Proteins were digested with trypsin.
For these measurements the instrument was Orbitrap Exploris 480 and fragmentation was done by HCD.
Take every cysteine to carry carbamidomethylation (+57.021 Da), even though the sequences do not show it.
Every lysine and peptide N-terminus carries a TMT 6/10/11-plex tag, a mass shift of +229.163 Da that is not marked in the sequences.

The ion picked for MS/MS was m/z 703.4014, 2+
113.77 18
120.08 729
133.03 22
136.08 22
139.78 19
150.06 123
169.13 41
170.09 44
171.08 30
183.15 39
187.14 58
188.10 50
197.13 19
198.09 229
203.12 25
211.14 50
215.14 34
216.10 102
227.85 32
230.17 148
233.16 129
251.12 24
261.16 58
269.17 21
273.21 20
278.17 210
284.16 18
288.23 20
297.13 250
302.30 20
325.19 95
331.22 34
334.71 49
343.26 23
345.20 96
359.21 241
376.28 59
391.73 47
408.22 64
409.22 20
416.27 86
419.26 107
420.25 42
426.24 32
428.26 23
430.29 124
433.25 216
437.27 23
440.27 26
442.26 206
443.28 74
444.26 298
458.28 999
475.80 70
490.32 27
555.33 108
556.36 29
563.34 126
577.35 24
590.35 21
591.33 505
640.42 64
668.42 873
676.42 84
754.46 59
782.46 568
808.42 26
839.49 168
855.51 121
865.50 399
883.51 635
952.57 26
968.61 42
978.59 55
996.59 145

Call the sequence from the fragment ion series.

With a charge of 2+, the precursor at m/z 703.4014 amounts to 1404.788 Da as a neutral molecule.

b series, N-terminal end first, starting from the mass of a proton (1.007):
b1 359.21: +358.20 = E with the terminal +229.16
b2 458.28: +99.07 = V
b3 555.33: +97.05 = P
b4 668.42: +113.09 = L/I
b5 782.46: +114.04 = N
b6 883.51: +101.05 = T
b7 996.59: +113.08 = L/I
What remains between the final b ion and the whole peptide (MH+, less water)? 391.19 = a gap of unknown composition

Putting the steps together: EVPLNTL(391.19 Da). This is not a full sequence. L stands for leucine or isoleucine, which have the same mass.

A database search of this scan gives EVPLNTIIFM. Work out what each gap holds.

391.19 = IFM (calculated 391.193)
Peptide mass: 1404.789 Da (calculated).

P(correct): 99%
Fragment annotation: {"120.08": "imm F", "150.06": "y1", "169.13": "internal VP-CO", "183.15": "internal PL-CO", "187.14": "internal TI-CO", "188.10": "internal NT-CO", "197.13": "internal VP", "198.09": "internal NT-H2O", "211.14": "internal PL", "215.14": "internal TI", "216.10": "internal NT", "230.17": "intact tag", "233.16": "internal IF-CO", "261.16": "internal IF", "297.13": "y2", "325.19": "internal PLN", "331.22": "a1", "359.21": "b1", "426.24": "internal PLNT", "430.29": "a2", "440.27": "b2-H2O", "458.28": "b2", "555.33": "b3", "640.42": "a4", "668.42": "b4", "754.46": "a5", "782.46": "b5", "855.51": "a6", "865.50": "b6-H2O", "883.51": "b6", "996.59": "b7"}